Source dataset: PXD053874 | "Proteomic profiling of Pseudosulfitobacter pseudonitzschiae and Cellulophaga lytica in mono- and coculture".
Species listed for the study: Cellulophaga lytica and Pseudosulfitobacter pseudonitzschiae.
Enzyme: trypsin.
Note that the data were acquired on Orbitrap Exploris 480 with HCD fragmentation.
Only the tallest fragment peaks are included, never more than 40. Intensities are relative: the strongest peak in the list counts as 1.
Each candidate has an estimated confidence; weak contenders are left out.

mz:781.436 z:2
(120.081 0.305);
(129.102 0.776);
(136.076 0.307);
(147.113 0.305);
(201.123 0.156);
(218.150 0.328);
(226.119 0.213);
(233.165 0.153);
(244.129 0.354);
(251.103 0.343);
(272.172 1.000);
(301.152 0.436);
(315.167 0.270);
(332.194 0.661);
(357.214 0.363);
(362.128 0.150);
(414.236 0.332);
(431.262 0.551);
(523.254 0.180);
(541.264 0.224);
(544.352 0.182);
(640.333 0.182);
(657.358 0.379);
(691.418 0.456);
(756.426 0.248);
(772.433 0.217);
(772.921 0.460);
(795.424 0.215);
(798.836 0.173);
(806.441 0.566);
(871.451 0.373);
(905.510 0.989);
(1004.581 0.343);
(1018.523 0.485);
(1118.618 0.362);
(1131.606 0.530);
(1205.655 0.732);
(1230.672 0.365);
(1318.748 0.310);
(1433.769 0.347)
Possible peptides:
1) KDISNVVDFIVNAK (confident, 99%)
Modified residues: none | Molecular formula: C70H116N18O22 | Calculated monoisotopic mass: 1560.8512 Da | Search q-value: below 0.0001 | Source protein: Amidohydrolase 3 (Celly_0273, F0RH70) | Location: 204-217 | Protein's organism: Cellulophaga lytica | Order not shown by the fragments: none
Matched peaks:
147.113: y1
218.150: y2
332.194: y3
431.262: y4
544.352: y5
691.418: y6
806.441: y7
905.510: y8
1004.581: y9
1118.618: y10
1205.655: y11
1318.748: y12
1433.769: y13
244.129: b2
357.214: b3
657.358: b6
756.426: b7
871.451: b8
1018.523: b9
1131.606: b10
1230.672: b11
129.102: y1-H2O
201.123: y2-NH3
315.167: y3-NH3
414.236: y4-NH3
226.119: b2-H2O
541.264: b5-NH3
640.333: b6-NH3
772.433: parent-H2O^2+
772.921: parent-NH3^2+
301.152: internal SNV
120.081: imm. F